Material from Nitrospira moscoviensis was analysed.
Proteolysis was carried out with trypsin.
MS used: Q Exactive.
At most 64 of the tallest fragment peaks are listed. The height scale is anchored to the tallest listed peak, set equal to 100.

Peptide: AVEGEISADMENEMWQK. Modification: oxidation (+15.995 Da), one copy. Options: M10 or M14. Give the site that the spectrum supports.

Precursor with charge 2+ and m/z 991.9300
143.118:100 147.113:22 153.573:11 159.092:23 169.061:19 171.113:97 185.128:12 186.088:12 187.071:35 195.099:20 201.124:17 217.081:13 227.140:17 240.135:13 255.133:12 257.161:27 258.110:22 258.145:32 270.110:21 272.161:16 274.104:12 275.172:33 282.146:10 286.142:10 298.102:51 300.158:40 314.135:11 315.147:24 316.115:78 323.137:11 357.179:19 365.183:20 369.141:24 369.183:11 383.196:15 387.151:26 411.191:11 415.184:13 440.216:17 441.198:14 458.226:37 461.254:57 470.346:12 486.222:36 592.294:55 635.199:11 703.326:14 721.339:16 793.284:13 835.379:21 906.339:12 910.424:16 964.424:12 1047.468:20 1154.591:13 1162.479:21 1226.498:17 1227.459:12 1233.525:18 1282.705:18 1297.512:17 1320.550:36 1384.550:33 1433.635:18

On the basis of y_4 at 592.294, y_5 at 721.339 and y_6 at 835.379, the site that fits is M10, not M14. Site = M10; peptide = AVEGEISADM(+15.99)ENEMWQK.

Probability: 0.99
Peak assignments: a_2 = 143.118; y_1 = 147.113; imm. W = 159.092; internal-EG-H2O = 169.061; b_2 = 171.113; internal-EG = 187.071; internal-IS = 201.124; y_2-H2O = 257.161; y_2-NH3 = 258.145; a_3 = 272.161; internal-SAD = 274.104; y_2 = 275.172; b_3-H2O = 282.146; internal-VEG = 286.142; internal-EGE-H2O = 298.102; b_3 = 300.158; internal-WQ = 315.147; internal-EGE = 316.115; b_4 = 357.179; internal-VEGE = 415.184; a_5 = 458.226; y_3 = 461.254; b_5 = 486.222; y_4 = 592.294; y_5-H2O = 703.326; y_5 = 721.339; y_6 = 835.379; y_7 = 964.424; y_8-CH4SO = 1047.468; y_9 = 1226.498; y_10-CH4SO = 1233.525; y_10 = 1297.512; y_11-CH4SO = 1320.550; y_11 = 1384.550; y_12-CH4SO = 1433.635